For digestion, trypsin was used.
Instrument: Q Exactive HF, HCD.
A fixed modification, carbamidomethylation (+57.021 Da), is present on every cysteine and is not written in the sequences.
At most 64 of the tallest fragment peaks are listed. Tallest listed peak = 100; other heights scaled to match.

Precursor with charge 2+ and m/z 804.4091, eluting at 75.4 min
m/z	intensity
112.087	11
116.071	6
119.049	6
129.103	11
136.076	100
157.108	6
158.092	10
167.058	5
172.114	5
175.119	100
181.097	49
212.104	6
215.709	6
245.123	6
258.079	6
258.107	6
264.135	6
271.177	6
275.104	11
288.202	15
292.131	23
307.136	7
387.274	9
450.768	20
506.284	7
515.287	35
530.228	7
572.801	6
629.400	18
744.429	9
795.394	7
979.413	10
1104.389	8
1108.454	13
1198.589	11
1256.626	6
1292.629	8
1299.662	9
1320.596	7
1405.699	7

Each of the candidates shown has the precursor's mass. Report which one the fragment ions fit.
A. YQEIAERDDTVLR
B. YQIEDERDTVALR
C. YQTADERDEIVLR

Option C.

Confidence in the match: very strong
Fragment annotation: {"112.087": "imm R-NH3", "136.076": "imm Y", "157.108": "y1-H2O", "158.092": "y1-NH3", "175.119": "y1", "264.135": "a2", "271.177": "y2-NH3", "275.104": "b2-NH3", "288.202": "y2", "292.131": "b2", "387.274": "y3", "450.768": "y7²⁺", "506.284": "y8-H2O²⁺", "515.287": "y8²⁺", "572.801": "y9²⁺", "629.400": "y5", "744.429": "y6", "795.394": "parent-H2O²⁺", "979.413": "b8", "1108.454": "b9", "1299.662": "y11-NH3", "1320.596": "b11"}